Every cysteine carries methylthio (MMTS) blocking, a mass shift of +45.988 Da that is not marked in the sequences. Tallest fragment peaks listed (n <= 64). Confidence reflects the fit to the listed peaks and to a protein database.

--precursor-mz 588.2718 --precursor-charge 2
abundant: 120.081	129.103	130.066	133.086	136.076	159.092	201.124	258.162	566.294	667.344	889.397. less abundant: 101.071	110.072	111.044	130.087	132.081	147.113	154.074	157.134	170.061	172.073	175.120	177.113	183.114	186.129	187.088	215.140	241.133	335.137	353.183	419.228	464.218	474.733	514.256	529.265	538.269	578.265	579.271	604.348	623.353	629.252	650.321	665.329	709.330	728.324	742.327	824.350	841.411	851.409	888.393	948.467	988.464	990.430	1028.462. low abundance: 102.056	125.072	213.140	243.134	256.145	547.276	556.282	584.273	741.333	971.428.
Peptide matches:
1. NGYLVYACAR, probability 0.90
Calculated monoisotopic mass: 1174.5263 Da; Explained intensity: 15%; Backbone bonds with an ion: 5 of 9; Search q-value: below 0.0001; Protein: NADPH-dependent 1-acyldihydroxyacetone phosphate reductase (AYR1, P40471); Location: 32-41; Organism: Saccharomyces cerevisiae; Measured neutral mass: 1174.529 Da; Residues the ladder does not order: N1-G2, Y6-A9
Ion assignments:
175.120,y1
629.252,y5
728.324,y6
841.411,y7
172.073,b2
335.137,b3
579.271,parent-H2O++
136.076,immonium Y

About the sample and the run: Material from Saccharomyces cerevisiae was analysed. Sample conditions: material: mitochondria; method: Orbitrap Exploris 480, DDA positive mode. Peptides were produced with trypsin as the protease.